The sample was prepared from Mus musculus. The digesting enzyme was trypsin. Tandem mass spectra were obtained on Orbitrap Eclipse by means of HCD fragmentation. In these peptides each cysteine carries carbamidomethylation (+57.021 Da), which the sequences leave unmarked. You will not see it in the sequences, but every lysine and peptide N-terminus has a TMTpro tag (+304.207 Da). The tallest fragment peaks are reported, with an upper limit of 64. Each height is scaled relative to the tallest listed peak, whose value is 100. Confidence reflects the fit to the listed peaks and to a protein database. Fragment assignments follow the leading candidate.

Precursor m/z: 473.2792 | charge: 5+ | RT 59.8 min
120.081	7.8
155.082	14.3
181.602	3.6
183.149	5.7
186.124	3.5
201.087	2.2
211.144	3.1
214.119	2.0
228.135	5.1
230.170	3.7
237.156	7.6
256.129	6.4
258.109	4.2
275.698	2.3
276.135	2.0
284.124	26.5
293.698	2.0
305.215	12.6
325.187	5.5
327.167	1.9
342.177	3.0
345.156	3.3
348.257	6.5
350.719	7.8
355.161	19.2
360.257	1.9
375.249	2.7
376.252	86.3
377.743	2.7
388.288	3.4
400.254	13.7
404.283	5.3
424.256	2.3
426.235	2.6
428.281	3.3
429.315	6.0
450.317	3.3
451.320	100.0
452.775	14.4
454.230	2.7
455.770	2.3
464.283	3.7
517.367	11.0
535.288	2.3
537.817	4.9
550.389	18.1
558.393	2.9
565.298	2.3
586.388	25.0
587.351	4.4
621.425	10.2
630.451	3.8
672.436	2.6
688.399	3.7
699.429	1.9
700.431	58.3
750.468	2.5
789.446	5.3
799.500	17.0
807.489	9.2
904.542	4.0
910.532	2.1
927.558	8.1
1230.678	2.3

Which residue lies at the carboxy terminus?
It is lysine (K).

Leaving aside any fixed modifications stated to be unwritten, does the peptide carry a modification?
The answer is no.

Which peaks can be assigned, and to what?
120.081: Imm-F
155.082: int. PG
183.149: int. PL-CO
186.124: int. NV-CO
201.087: int. EA
211.144: int. PL
214.119: int. NV
228.135: int. LN
258.109: int. GEA
275.698: y2^2
276.135: int. QF
284.124: int. PGE
305.215: whole tag
325.187: int. PLN
342.177: int. NVQ
348.257: a1
355.161: int. PGEA
376.252: b1
424.256: int. PLNV
451.320: y1
452.775: y6^2
454.230: int. PGEAV
550.389: y2
558.393: a3
565.298: int. PLPGEA
586.388: b3
621.425: y3
672.436: a4
700.431: b4
750.468: y4
799.500: b5
807.489: y5
904.542: y6
910.532: b6-NH3
927.558: b6
1230.678: b9-H2O

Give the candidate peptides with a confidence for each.
APLNVQFSSPLPGEAVK - 0.99

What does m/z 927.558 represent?
m/z 927.558 = b6; the first 6 residues (APLNVQ), charge 1+.

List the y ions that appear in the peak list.
y1, y2, y3, y4, y5 and y6.

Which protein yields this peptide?
Filamin-B (Flnb, Q80X90), residues 878 to 894.